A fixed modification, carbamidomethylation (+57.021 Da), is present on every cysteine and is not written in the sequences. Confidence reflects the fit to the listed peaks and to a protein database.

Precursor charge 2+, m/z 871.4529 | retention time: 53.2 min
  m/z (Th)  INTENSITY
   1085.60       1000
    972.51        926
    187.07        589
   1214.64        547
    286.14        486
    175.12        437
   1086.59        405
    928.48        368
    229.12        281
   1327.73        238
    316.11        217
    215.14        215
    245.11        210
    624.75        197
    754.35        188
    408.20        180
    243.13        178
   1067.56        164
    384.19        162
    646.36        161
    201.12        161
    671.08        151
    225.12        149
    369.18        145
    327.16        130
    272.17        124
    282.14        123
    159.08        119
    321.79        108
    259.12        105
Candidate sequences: {"GEVELELTPQGTLAER": "very high, 99%"}
Elemental formula: C74H124N20O28 | Monoisotopic mass: 1740.8894 Da | Explained intensity: 67% | Bonds covered: 8 of 15 | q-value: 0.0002 | From protein: Succinyl-CoA:3-ketoacid-coenzyme A transferase (MMYC01_201339, A0A175WF01) | Location: 129-144 | Taxon: Madurella mycetomatis | Stretches of unproven order: G1-E2, T8-Q10, G11-E15
Fragment assignments:
175.12 y1
646.36 y6
972.51 y9
1085.60 y10
1214.64 y11
1327.73 y12
187.07 b2
286.14 b3
159.08 a2
201.12 internal-EV-CO
215.14 internal-LT
225.12 internal-EL-H2O
229.12 internal-EV
243.13 internal-EL
384.19 internal-TPQG

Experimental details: The sample under study is from Madurella mycetomatis. Sample conditions: strain: MM55; material: mycelia; treatment: iron limitation; time: 7 days; medium: iron-deplete yeast nitrogen base with glucose and glutamine, pH 6.5; extract: SDS lysate, FASP tryptic digest. For digestion, trypsin was used. Spectra from Q Exactive, fragmentation method HCD.